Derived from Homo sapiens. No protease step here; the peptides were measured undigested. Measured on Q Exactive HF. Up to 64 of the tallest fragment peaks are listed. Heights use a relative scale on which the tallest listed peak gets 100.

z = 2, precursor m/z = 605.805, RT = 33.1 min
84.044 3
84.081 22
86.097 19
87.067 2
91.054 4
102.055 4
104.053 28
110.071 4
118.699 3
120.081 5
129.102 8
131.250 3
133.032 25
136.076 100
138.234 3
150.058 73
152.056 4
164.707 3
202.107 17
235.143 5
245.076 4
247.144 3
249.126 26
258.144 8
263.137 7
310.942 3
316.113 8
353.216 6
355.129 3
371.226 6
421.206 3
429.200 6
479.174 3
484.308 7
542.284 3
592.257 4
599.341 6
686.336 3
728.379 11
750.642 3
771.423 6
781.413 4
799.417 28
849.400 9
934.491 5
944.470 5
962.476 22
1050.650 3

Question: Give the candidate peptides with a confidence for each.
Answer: KEILDEAYVM
Reliability: almost certain
Not ruled out: n/a

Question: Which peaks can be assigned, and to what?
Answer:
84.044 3 immonium E-H2O
84.081 22 immonium K-NH3
86.097 19 immonium L/I
87.067 2 n/a
91.054 4 n/a
102.055 4 immonium E
104.053 28 immonium M
110.071 4 n/a
118.699 3 n/a
120.081 5 n/a
129.102 8 n/a
131.250 3 n/a
133.032 25 n/a
136.076 100 immonium Y
138.234 3 n/a
150.058 73 y1
152.056 4 n/a
164.707 3 n/a
202.107 17 n/a
235.143 5 int. YV-CO
245.076 4 int. DE
247.144 3 n/a
249.126 26 y2
258.144 8 b2
263.137 7 int. YV
310.942 3 n/a
316.113 8 int. DEA
353.216 6 b3-H2O
355.129 3 n/a
371.226 6 b3
421.206 3 n/a
429.200 6 n/a
479.174 3 int. DEAY
484.308 7 b4
542.284 3 n/a
592.257 4 n/a
599.341 6 b5
686.336 3 n/a
728.379 11 b6
750.642 3 n/a
771.423 6 a7
781.413 4 b7-H2O
799.417 28 b7
849.400 9 n/a
934.491 5 n/a
944.470 5 b8-H2O
962.476 22 b8
1050.650 3 n/a

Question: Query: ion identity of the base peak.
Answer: The peak at m/z 136.076 is immonium Y: the immonium ion of tyrosine.

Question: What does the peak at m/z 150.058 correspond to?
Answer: Peak m/z 150.058 -> y1: the last residue (M), charge 1+.